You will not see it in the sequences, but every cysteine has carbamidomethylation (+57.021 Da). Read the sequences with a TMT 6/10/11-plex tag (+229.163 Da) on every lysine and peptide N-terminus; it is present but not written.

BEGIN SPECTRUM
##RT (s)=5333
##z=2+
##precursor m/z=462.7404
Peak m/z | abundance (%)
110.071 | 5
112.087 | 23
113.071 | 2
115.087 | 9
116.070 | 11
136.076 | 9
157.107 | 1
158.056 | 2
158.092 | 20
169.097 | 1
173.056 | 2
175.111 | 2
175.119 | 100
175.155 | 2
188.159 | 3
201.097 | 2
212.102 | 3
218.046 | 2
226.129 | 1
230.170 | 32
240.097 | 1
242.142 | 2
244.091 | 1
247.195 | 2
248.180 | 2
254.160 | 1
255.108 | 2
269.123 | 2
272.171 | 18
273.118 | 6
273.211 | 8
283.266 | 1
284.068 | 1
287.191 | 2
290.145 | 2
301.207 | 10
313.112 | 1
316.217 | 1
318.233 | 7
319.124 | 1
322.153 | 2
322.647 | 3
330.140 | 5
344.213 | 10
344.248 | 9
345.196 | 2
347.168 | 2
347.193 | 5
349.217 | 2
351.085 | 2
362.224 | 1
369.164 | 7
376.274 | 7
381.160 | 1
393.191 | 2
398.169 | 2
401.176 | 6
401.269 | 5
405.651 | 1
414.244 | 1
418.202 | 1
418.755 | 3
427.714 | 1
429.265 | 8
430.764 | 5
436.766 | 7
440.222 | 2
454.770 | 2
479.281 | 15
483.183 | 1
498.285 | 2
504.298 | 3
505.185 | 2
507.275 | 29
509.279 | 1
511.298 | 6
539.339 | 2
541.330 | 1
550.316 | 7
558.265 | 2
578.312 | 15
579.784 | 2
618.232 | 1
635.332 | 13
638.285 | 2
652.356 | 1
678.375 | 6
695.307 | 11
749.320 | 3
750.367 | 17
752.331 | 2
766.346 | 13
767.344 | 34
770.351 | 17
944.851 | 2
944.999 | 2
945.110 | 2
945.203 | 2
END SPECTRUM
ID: GGYAGDR, 99%
Modifications: only the fixed ones | Calculated monoisotopic mass: 923.4664 Da | Error: -0.1 ppm | Cleavages seen: 6 of 6 | Protein: RRM domain-containing protein (CHLRE_17g729150v5, A0A2K3CQV3) | Species: Chlamydomonas reinhardtii
Peak assignments: 175.12 = y1+, 290.15 = y2+, 347.17 = y3+, 418.20 = y4+, 638.29 = y6+, 287.19 = b1+, 344.21 = b2+, 507.28 = b3+, 578.31 = b4+, 635.33 = b5+, 750.37 = b6+, 157.11 = y1-H2O+, 158.09 = y1-NH3+, 273.12 = y2-NH3+, 330.14 = y3-NH3+, 401.18 = y4-NH3+, 316.22 = a2+, 479.28 = a3+, 550.32 = a4+, 173.06 = int(GD), 244.09 = int(AGD), 112.09 = imm. R-NH3, 136.08 = imm. Y, 230.17 = tag ion

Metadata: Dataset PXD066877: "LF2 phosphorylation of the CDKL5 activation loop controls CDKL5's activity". Origin (species): Chlamydomonas reinhardtii. Sample conditions: method: TMT 6-plex, Q Exactive Plus. The peptides result from digestion with trypsin. How were the ions fragmented? By HCD.